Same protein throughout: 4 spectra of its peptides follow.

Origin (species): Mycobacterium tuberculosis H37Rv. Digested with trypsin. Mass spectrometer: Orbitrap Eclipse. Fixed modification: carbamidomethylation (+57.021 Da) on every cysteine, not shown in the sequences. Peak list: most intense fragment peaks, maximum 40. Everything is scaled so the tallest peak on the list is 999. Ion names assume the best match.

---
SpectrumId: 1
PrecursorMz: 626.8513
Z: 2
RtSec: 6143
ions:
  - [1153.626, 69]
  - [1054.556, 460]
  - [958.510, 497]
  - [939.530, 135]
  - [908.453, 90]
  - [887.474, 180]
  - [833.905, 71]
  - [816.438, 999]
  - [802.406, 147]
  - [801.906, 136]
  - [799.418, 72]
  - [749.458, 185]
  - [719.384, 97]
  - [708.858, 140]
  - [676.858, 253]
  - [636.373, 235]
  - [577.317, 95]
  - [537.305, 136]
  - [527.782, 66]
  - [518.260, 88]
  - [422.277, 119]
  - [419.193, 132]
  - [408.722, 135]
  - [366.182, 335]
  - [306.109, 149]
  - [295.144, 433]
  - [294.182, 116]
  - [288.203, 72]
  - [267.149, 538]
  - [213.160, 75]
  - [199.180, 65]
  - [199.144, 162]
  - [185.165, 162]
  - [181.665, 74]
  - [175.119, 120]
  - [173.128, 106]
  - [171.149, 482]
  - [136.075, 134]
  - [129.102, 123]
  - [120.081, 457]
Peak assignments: y2 (294.182); y3 (422.277); y4 (537.305); y5 (636.373); y6 (749.458); y7 (939.530); y8 (1054.556); y8^2 (527.782); y9 (1153.626); y9^2 (577.317); b2 (199.144); y1-H2O (129.102); a2 (171.149); DW(+3.99)L internal (419.193); VDW(+3.99)L internal (518.260); imm. F (120.081)
Candidate peptides:
  VVDW(+3.99)LVDKFK: 90%

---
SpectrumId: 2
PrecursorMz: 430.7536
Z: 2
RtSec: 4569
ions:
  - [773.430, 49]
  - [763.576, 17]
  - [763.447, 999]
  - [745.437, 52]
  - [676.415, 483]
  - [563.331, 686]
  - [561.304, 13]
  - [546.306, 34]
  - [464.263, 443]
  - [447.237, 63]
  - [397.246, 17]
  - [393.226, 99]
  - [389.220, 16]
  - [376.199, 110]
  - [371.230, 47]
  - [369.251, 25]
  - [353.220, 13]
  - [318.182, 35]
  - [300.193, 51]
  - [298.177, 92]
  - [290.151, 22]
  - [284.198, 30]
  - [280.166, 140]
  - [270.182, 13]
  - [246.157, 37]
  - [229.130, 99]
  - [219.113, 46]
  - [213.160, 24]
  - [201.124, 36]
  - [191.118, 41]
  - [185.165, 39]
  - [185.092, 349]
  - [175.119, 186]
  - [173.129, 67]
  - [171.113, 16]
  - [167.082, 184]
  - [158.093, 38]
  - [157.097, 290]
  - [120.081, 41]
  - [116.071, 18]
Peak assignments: y1 (175.119); y2 (246.157); y3 (393.226); y4 (464.263); y5 (563.331); y6 (676.415); y7 (763.447); b2 (185.092); b3 (298.177); b4 (397.246); y1-NH3 (158.093); y2-NH3 (229.130); y3-NH3 (376.199); y4-NH3 (447.237); y5-NH3 (546.306); y7-H2O (745.437); b2-H2O (167.082); b3-H2O (280.166); a2 (157.097); a3 (270.182); a4 (369.251); VA internal (171.113); SI-CO internal (173.129); IV-CO internal (185.165); AF-CO internal (191.118); SI internal (201.124); IV internal (213.160); AF internal (219.113); IVA internal (284.198); AFA internal (290.151); SIV internal (300.193); VAF internal (318.182); SIVA internal (371.230); VAFA internal (389.220); imm. F (120.081)
Candidate peptides:
  PSIVAFAR: 99%

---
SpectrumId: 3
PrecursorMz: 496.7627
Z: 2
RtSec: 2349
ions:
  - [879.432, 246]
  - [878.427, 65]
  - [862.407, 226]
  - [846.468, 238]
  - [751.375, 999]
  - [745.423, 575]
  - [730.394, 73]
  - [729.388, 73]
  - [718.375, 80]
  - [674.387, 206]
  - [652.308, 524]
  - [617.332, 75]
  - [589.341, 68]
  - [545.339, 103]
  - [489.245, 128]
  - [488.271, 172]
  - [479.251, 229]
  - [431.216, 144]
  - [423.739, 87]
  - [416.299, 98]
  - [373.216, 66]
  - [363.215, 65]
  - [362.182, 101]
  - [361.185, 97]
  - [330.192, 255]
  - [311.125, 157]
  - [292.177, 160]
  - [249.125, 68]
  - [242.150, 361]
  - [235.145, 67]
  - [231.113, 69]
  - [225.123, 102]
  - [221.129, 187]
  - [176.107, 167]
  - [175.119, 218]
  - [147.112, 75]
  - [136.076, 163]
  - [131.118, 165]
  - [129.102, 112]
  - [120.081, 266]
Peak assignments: y1 (175.119); y3 (361.185); y4 (489.245); y5 (652.308); y6 (751.375); y7 (879.432); b2 (242.150); y7-NH3 (862.407); y7-H2O^2 (431.216); b2-NH3 (225.123); imm. Y (136.076)
Candidate peptides:
  IQVYQGER: 99%

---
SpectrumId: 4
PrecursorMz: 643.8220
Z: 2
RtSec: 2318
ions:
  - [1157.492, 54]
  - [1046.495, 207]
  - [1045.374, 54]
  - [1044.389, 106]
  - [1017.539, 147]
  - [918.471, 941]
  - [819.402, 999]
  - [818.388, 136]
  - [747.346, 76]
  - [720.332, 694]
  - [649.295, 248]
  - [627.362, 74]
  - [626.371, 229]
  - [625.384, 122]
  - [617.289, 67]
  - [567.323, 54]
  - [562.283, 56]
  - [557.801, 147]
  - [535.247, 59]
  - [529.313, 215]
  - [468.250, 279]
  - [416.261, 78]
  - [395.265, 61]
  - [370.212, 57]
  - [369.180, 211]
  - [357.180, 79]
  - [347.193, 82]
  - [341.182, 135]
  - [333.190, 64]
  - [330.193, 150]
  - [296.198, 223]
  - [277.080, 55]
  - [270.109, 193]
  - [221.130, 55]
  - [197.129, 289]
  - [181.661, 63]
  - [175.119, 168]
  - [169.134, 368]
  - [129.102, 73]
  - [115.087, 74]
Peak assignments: y1 (175.119); y5 (535.247); y6 (649.295); y7 (720.332); y8 (819.402); y9 (918.471); y10 (1017.539); y11^2 (557.801); b3 (270.109); b4 (369.180); b5 (468.250); b6 (567.323); a4 (341.182); PV-CO internal (169.134); PV internal (197.129); PVV internal (296.198); PVVV internal (395.265)
Candidate peptides:
  GDPVVVANSEGSR: 99%

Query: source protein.
Chaperone protein DnaK (dnaK, P9WMJ9).

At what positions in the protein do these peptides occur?
GDPVVVANSEGSR (22-34), PSIVAFAR (37-44), VVDWLVDKFK (208-217), IQVYQGER (412-419).

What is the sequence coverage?
They cover 39 of 625 residues (6%).